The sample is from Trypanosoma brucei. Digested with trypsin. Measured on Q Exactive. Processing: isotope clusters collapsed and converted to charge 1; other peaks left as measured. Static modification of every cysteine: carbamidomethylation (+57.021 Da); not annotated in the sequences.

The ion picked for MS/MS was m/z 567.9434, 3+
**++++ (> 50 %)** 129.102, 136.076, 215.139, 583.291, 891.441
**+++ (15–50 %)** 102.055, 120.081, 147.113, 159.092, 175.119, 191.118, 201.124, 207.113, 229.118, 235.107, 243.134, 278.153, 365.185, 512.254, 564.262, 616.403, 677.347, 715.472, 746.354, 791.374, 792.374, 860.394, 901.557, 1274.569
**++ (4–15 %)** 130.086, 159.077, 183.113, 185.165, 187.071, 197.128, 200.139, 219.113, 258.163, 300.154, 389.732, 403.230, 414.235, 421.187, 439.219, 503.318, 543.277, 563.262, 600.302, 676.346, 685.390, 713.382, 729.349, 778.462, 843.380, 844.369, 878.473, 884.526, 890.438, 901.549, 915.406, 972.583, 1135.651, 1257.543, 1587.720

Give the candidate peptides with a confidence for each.
* IDAKN[+0.9840]GLENYAFSMK: 99%

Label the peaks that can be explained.
y1 147.113; y2 278.153; y3 365.185; y4 512.254; y5 583.291; y6 746.354; y7 860.394; y11 1274.569; b2 229.118; b3 300.154; b5 543.277; b6 600.302; b7 713.382; y1-H2O 129.102; y1-NH3 130.086; y11-NH3 1257.543; a2 201.124; a7 685.390; internal-KN[+0.9840]GL 414.235; Imm-E 102.055; Imm-F 120.081; Imm-Y 136.076